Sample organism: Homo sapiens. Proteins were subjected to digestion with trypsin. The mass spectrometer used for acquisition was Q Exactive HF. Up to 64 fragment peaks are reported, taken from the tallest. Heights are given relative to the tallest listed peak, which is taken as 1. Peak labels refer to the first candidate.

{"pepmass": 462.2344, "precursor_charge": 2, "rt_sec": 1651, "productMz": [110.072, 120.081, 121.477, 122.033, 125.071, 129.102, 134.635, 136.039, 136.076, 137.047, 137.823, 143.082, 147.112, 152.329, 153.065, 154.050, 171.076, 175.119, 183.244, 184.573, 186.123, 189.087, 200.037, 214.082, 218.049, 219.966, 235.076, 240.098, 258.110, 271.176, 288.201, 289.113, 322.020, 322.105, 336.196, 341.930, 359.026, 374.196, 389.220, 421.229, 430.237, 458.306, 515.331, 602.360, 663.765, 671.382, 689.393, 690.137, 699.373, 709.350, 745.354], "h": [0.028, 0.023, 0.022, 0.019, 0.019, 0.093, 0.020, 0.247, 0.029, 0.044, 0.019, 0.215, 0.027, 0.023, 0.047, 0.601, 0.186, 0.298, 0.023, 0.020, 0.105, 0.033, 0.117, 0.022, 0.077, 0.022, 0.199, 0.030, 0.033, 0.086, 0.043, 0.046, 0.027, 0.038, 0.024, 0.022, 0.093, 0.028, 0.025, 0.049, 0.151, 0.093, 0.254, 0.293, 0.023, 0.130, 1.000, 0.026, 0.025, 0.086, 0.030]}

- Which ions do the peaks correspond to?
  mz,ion
171.08,b2-CH4SO
175.12,y1
235.08,b2
271.18,y2-NH3
288.20,y2
289.11,internal SSGG
322.11,b3
336.20,y7-H2O 2+
430.24,parent-CH4SO 2+
458.31,y4
515.33,y5
602.36,y6
671.38,y7-H2O
689.39,y7

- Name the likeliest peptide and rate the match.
  SM[Oxidation]SSGGILR
Assignment confidence: very high
Other contenders: none found